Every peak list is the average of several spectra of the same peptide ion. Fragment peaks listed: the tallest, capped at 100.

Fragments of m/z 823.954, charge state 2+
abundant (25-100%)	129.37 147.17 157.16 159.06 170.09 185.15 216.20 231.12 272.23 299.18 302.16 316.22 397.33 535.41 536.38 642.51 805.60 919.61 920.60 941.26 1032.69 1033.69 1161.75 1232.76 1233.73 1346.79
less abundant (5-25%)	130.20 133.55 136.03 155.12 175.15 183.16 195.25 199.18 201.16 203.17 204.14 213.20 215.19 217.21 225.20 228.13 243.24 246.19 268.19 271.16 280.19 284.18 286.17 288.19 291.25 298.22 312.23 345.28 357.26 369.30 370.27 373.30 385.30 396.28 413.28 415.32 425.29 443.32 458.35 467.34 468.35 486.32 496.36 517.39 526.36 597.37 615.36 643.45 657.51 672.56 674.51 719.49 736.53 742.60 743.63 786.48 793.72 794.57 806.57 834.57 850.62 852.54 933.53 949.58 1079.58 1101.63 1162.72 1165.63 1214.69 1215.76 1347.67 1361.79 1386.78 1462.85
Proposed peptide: AITEAELNYPSLVVK
ID confidence: secure, 99%
Runners-up: n/a
Mods: none
Monoisotopic mass: 1645.8927 Da
Peak assignments: imm Y = 136.03; y1 = 147.17; a2 = 157.16; b2 = 185.15; y2 = 246.19; b3-H2O = 268.19; b3 = 286.17; y3 = 345.28; b4-H2O = 397.33; b4 = 415.32; y4 or a5 = 458.35; b5-H2O = 468.35; b5 = 486.32; b6-H2O = 597.37; b6 = 615.36; y6 = 642.51; y6 isotope = 643.45; y7 = 805.60; y7 isotope = 806.57; y8 = 919.61; y8 isotope = 920.60; y9 = 1032.69; y9 isotope = 1033.69; y10 = 1161.75; y10 isotope = 1162.72; y11 = 1232.76; y11 isotope = 1233.73; y12 = 1361.79; y13 = 1462.85

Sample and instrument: The sample was taken from Zea mays. Fragmentation method: HCD. Fragment masses are of low resolution, good to about 0.5 m/z.